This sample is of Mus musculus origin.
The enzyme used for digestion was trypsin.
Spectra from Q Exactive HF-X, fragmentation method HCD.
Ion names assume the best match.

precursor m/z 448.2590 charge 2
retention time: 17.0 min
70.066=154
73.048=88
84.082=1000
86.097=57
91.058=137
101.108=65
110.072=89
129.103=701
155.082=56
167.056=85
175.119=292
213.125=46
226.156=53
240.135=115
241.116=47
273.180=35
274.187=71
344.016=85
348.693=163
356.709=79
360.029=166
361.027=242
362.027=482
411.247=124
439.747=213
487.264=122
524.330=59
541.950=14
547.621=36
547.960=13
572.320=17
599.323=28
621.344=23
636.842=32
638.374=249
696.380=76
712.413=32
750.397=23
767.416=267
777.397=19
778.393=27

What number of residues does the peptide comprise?
7 residues long.

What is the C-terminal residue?
Arginine [R].

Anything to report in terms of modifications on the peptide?
No modification to report.

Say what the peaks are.
y1 +R	175.119
y2 +V	274.187
y3 +H	411.247
y4 +L	524.330
y5 +N	638.374
y6 +E	767.416
y5-NH3	621.344
y6-NH3	750.397
b2-H2O	240.135
b2-NH3	241.116
a1	101.108
p-NH3²⁺	439.747
immonium K-NH3	84.082
immonium L/I	86.097
immonium H	110.072

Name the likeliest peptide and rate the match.
1) KENLHVR	99%